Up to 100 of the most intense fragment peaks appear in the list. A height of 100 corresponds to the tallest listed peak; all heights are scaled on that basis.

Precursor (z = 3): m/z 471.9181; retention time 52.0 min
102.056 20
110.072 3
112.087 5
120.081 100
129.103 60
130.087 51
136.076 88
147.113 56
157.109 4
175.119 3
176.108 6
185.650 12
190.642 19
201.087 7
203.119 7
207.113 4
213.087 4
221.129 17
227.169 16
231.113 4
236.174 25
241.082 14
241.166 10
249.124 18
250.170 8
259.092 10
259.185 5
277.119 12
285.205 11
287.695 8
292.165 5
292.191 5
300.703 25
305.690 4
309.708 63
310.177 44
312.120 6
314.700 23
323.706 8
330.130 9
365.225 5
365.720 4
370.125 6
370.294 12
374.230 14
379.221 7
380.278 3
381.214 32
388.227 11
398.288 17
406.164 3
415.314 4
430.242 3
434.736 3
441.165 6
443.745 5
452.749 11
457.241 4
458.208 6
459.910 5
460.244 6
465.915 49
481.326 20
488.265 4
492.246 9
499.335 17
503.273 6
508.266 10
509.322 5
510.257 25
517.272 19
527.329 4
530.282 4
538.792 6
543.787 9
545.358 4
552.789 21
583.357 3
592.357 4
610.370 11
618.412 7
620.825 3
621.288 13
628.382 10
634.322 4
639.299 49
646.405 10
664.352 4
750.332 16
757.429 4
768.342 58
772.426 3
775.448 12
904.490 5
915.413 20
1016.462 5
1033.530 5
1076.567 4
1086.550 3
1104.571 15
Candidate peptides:
1. RKLTFEEEAYK [0.99]
Modified residues: none; Formula: C64H100N16O20; Bond coverage: 9 of 10; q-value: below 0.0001; Protein match: Protein HTATIP2 (Htatip2, Q9Z2G9); Neutral mass: 1412.732 Da
Interpreted peaks: 147.113: y1, 310.177: y2, 381.214: y3, 510.257: y4, 639.299: y5, 768.342: y6, 915.413: y7, 458.208: y7^2, 1016.462: y8, 285.205: b2, 398.288: b3, 499.335: b4, 250.170: b4^2, 646.405: b5, 323.706: b5^2, 775.448: b6, 388.227: b6^2, 904.490: b7, 452.749: b7^2, 1033.530: b8, 517.272: b8^2, 1104.571: b9, 552.789: b9^2, 634.322: b10^2, 129.103: y1-H2O, 130.087: y1-NH3, 292.165: y2-H2O, 492.246: y4-H2O, 621.288: y5-H2O, 750.332: y6-H2O, 380.278: b3-H2O, 190.642: b3-H2O^2, 481.326: b4-H2O, 241.166: b4-H2O^2, 314.700: b5-H2O^2, 379.221: b6-H2O^2, 443.745: b7-H2O^2, 508.266: b8-H2O^2, 1086.550: b9-H2O, 543.787: b9-H2O^2, 370.294: a3, 618.412: a5, 465.915: parent-H2O^3, 201.087: internal EA, 221.129: internal TF-CO, 231.113: internal TF-H2O, 241.082: internal EE-H2O, 249.124: internal TF, 259.092: internal EE, 277.119: internal FE, 312.120: internal EEA-H2O, 330.130: internal EEA, 406.164: internal FEE, 102.056: imm. E, 112.087: imm. R-NH3, 120.081: imm. F, 136.076: imm. Y

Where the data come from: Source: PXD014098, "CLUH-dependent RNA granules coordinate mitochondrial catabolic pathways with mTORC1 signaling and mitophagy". The biological material was derived from Mus musculus. Experimental condition: material: primary hepatocytes; genotype: liver-specific Cluh knockout. Protease used: trypsin. Acquisition: HCD on Q Exactive.